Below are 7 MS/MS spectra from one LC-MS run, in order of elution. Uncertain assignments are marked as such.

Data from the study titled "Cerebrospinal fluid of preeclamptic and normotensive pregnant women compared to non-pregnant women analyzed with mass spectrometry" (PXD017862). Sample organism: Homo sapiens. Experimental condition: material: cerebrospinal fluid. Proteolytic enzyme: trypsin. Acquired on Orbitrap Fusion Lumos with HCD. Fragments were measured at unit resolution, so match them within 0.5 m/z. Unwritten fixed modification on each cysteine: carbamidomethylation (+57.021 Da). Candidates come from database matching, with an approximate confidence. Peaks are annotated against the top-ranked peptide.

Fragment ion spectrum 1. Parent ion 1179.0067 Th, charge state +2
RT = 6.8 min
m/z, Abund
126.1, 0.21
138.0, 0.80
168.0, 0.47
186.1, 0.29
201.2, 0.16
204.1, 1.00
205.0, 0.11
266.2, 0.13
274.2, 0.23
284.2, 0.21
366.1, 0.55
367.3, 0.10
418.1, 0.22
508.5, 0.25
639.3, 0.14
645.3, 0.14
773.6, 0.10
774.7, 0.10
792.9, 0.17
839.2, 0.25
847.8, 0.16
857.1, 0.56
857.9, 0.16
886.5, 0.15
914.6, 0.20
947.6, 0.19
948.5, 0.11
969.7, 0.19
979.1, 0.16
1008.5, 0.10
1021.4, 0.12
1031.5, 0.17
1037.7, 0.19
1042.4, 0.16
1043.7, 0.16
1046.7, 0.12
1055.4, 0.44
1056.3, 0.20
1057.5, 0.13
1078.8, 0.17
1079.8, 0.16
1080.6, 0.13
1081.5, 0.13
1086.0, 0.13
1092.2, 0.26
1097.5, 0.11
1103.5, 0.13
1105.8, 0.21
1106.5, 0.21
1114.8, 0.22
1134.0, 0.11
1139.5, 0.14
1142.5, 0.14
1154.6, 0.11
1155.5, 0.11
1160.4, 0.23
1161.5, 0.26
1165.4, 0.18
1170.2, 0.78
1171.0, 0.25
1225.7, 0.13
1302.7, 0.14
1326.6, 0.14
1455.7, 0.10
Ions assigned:
b2 201.2
y2-H2O 266.2
y2 284.2
y4 508.5
b6 645.3
y15 2+ 857.1
y16 2+ 914.6
y17 2+ 979.1
b9 1031.5
y18 2+ 1043.7
y9 1055.4
y9 iso1 1056.3
y10 1154.6
parent-H2O 2+ 1170.2
y11 1225.7
b12 1302.7
y12 1326.6
y13 1455.7
Sequences that fit: {"AEAEEN[+0.9840]EKETAVSTEDDSHHK": 0.98}
Modified residues: deamidation on N6

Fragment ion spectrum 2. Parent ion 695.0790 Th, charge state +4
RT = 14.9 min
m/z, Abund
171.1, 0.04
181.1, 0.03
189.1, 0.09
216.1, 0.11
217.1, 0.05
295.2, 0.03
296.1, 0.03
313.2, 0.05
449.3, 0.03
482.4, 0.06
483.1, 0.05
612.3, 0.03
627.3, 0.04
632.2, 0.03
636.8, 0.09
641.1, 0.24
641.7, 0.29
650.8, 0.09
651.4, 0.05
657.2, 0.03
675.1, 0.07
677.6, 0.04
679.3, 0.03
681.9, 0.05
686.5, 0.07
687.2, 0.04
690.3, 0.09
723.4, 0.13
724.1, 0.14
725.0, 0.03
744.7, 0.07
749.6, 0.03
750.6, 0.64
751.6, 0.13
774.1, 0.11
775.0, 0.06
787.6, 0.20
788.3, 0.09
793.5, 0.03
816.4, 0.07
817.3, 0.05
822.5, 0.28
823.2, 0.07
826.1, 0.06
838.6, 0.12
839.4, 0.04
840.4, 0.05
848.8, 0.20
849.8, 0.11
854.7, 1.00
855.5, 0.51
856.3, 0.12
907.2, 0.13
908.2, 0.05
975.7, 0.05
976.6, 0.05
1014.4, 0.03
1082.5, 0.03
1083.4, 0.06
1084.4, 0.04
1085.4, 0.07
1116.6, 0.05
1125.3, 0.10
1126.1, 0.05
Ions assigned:
b2 216.1
b3-H2O 295.2
b3 313.2
y7 2+ 449.3
y5 627.3
y17 3+ 650.8
y12 2+ 675.1
y13 2+ or y6-H2O 723.4
y20 3+ 750.6
y14 2+ 774.1
y22 3+ 822.5
y15 2+ 838.6
y23 3+ 854.7
y16 2+ 907.2
y17 2+ 975.7
b10-NH3 1085.4
y20 2+ 1125.3
Sequences that fit: {"SQPSQ[+0.9840]PSDHHETPPAAPDRNPQNIR": 0.55, "SQ[+0.9840]PSQPSDHHETPPAAPDRNPQNIR": 0.25}

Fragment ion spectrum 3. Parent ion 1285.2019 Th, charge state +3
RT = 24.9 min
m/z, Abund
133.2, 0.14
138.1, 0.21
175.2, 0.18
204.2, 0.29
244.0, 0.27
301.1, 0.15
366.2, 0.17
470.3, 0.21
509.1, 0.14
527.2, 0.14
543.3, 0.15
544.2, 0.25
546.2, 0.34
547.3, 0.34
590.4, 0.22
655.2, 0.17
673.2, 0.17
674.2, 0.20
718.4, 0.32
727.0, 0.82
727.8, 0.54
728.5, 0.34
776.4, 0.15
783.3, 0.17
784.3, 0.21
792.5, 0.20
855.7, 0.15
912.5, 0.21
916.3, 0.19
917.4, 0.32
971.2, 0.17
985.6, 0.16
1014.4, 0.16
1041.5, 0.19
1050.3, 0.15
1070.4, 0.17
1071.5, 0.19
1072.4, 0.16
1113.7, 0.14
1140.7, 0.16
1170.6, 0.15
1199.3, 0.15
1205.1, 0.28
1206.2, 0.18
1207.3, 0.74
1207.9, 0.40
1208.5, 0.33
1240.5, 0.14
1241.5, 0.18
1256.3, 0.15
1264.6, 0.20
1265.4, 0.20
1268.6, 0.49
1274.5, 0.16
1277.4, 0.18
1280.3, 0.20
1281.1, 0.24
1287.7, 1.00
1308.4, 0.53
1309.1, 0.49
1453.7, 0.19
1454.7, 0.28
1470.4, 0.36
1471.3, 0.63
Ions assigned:
y1 175.2
b2 244.0
b3 301.1
b5 544.2
y4 547.3
b6-H2O 655.2
b6 673.2
y13 2+ 727.8
y6 776.4
b7-H2O 783.3
b7-NH3 784.3
b8 916.3
y8 1014.4
y9 1071.5
y10 1170.6
y21 2+ 1207.3
b11 1240.5
y13 1453.7
b27 2+ 1471.3
Sequences that fit: {"DQGNQ[+0.9840]EQDPNISNGEEEEEKEPGEVGTHNDNQ[+0.9840]ER": 0.30, "DQGNQ[+0.9840]EQDPNISNGEEEEEKEPGEVGTHN[+0.9840]DNQER": 0.15, "DQGNQ[+0.9840]EQDPNISNGEEEEEKEPGEVGTHNDN[+0.9840]QER": 0.15, "DQGN[+0.9840]QEQDPNISNGEEEEEKEPGEVGTHNDNQ[+0.9840]ER": 0.10}

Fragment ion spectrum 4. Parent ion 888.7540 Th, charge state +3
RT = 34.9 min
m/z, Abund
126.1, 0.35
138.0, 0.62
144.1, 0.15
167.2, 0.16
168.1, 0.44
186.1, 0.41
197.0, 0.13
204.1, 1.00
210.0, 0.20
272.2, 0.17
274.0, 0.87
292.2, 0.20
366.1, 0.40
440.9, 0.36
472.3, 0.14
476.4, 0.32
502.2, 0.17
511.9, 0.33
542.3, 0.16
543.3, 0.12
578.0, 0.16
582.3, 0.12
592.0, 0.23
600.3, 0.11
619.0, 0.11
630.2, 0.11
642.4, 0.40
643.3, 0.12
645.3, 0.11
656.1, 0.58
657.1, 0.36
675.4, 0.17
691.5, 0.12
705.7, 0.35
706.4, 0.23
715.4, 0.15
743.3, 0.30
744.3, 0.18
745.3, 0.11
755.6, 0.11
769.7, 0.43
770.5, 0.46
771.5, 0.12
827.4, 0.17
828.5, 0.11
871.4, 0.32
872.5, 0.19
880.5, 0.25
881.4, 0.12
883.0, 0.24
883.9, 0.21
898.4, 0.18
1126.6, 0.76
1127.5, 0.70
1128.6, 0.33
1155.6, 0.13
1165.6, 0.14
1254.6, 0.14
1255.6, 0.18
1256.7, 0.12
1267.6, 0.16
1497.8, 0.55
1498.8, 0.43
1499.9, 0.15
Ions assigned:
y2 or b2 272.2
b8 2+ 440.9
b9 2+ 476.4
b4 502.2
b10 2+ 511.9
y5 542.3
b11 2+ 592.0
y12-H2O 2+ 619.0
b6 630.2
b12 2+ 656.1
b13 2+ 705.7
a7 715.4
b7 743.3
b7 iso1 744.3
b14 2+ 769.7
y7 770.5
y7 iso1 771.5
y8 871.4
y8 iso1 872.5
b8 880.5
b8 iso1 881.4
parent-H2O 3+ 883.0
y11 1126.6
b11-NH3 1165.6
y12 or y24 2+ 1254.6
Sequences that fit: {"RDDDGALHAACQ[+0.9840]VQPSATLDAAQPR": 0.65, "RDDDGALHAACQVQ[+0.9840]PSATLDAAQPR": 0.20}

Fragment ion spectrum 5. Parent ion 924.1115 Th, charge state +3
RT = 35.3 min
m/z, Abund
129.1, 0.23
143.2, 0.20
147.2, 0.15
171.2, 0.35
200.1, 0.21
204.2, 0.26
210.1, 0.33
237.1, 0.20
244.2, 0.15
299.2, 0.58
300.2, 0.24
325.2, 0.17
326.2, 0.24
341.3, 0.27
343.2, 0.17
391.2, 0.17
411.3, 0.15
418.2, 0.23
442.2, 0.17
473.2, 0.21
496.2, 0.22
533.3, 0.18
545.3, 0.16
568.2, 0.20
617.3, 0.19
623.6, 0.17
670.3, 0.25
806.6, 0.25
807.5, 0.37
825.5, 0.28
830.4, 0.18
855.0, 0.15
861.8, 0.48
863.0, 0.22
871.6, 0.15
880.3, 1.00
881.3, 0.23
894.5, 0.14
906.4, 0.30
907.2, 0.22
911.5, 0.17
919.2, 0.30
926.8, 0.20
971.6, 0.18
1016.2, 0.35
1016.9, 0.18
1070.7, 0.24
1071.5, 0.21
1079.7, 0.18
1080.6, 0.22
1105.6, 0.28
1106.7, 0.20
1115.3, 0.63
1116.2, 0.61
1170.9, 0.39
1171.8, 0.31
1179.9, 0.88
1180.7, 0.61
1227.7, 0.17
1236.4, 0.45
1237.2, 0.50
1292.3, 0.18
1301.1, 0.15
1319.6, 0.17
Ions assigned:
y1-H2O 129.1
a2 143.2
y1 147.2
b2 171.2
y2 204.2
b3 299.2
y4 418.2
y5 533.3
y6 670.3
y14 2+ 806.6
b15 2+ 880.3
y8-NH3 894.5
y8 911.5
y18-H2O 2+ 1070.7
y18 2+ 1079.7
y19 2+ 1115.3
y20 2+ 1179.9
y21 2+ 1236.4
Sequences that fit: {"VAQLEAQCQ[+0.9840]EPCKDTVQIHDITGK via the M+1 peak": 0.65, "VAQLEAQCQEPCKDTVQ[+0.9840]IHDITGK via the M+1 peak": 0.25}

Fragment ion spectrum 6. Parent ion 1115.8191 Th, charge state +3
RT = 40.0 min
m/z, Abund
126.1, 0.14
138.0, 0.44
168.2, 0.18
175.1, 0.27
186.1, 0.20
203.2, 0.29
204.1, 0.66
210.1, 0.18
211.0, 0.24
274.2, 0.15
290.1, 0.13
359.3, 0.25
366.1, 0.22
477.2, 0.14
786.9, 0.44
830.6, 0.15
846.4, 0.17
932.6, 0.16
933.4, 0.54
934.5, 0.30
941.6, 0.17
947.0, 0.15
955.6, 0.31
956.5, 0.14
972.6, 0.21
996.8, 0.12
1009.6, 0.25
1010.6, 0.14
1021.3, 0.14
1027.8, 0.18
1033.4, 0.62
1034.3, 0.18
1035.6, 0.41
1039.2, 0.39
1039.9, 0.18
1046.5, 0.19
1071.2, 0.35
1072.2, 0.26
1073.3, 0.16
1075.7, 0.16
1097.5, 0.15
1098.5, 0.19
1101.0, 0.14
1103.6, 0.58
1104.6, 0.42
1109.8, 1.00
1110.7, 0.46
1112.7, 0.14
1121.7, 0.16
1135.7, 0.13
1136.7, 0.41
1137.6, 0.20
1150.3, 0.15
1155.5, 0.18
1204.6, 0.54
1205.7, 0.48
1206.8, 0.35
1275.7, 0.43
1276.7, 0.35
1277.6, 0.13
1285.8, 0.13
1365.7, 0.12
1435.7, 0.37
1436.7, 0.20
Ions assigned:
y1 175.1
a2 203.2
y3 2+ 210.1
y2 290.1
b3 359.3
y14 2+ 786.9
b13 2+ 830.6
y7 846.4
y8 933.4
y8 iso1 934.5
b15 2+ 955.6
y17 2+ 972.6
b16 2+ 1035.6
y26 3+ 1039.2
y9 1046.5
b17 2+ 1071.2
y10 1103.6
y10 iso1 1104.6
parent-H2O 3+ 1109.8
b18-H2O 2+ 1112.7
b18 2+ 1121.7
y20 2+ 1136.7
b19 2+ 1150.3
y11 1204.6
y11 iso1 1205.7
y12 1275.7
y12 iso1 1276.7
y13 1435.7
y13 iso1 1436.7
Sequences that fit: {"MVQEQCCHSQLEELHCATGISLANEQ[+0.9840]DR via the M+1 peak": 0.75, "MVQEQCCHSQ[+0.9840]LEELHCATGISLANEQ[+0.9840]DR": 0.10}

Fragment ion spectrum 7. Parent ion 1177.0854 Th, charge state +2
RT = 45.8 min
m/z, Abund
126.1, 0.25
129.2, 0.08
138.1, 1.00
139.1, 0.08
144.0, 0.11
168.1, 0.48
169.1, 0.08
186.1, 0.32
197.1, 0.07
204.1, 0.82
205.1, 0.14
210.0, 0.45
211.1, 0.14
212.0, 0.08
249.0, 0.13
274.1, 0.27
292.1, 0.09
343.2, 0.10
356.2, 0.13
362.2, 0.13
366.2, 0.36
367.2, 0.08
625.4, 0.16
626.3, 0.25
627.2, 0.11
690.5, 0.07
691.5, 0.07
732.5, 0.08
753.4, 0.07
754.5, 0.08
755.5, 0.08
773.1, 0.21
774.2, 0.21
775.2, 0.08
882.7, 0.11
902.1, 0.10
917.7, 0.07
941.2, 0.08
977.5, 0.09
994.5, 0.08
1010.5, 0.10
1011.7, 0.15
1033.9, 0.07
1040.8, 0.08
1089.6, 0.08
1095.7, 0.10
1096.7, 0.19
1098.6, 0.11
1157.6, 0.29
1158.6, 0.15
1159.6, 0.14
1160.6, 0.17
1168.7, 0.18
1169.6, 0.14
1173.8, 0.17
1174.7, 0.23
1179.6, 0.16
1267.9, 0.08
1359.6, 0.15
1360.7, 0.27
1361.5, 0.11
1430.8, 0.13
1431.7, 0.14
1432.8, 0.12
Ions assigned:
y3 343.2
b4-H2O 356.2
y6 625.4
y7 753.4
y8 882.7
y16 2+ 941.2
b10-NH3 977.5
b10 994.5
y9 1010.5
y10 1173.8
y11 1359.6
y12 1430.8
y12 iso1 1431.7
Sequences that fit: {"ASQSVSSYLAWYQQ[+0.9840]KPGQAPR": 0.45, "ASQSVSSYLAWYQQKPGQ[+0.9840]APR": 0.30, "ASQSVSSYLAWYQ[+0.9840]QKPGQAPR": 0.10}